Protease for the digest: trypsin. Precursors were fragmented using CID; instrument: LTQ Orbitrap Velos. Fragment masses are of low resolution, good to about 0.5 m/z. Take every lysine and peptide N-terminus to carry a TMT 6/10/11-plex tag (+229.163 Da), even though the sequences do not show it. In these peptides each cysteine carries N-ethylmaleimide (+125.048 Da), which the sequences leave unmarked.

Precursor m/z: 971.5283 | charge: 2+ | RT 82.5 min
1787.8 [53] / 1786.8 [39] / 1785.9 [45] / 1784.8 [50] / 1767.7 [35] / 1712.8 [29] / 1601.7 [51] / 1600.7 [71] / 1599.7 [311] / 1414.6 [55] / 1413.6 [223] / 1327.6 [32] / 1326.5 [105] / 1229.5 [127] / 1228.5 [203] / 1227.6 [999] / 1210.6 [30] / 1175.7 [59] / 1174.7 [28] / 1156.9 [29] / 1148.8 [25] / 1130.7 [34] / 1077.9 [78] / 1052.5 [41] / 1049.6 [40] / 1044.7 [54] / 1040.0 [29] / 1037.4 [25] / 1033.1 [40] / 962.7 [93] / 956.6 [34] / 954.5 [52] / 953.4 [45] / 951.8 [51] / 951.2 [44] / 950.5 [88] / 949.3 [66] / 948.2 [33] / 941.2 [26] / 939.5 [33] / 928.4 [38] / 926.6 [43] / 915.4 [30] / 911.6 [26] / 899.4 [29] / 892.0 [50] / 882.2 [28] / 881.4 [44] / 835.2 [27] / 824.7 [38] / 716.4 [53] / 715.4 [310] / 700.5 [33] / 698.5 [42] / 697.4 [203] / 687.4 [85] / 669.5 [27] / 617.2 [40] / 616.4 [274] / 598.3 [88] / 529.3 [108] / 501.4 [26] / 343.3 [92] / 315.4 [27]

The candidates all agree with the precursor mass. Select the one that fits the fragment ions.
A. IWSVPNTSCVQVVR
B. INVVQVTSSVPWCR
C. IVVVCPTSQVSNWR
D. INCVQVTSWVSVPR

A, that is, IWSVPNTSCVQVVR. b and y ions with a match: 13 for A, 4 for B, 3 for C and 3 for D.

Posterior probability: 99%
Peak identities: 915.4 y7 | 1130.7 y9 | 1227.6 y10 | 1326.5 y11 | 1413.6 y12 | 1599.7 y13 | 343.3 b1 | 529.3 b2 | 616.4 b3 | 715.4 b4 | 926.6 b6 | 1767.7 b13 | 1210.6 y10-NH3 | 598.3 b3-H2O | 697.4 b4-H2O | 315.4 a1 | 687.4 a4 | 962.7 precursor-H2O 2+ | 617.2 b3 iso1 | 698.5 b4-H2O iso1 | 716.4 b4 iso1 | 1228.5 y10 iso1 | 1327.6 y11 iso1 | 1414.6 y12 iso1 | 1600.7 y13 iso1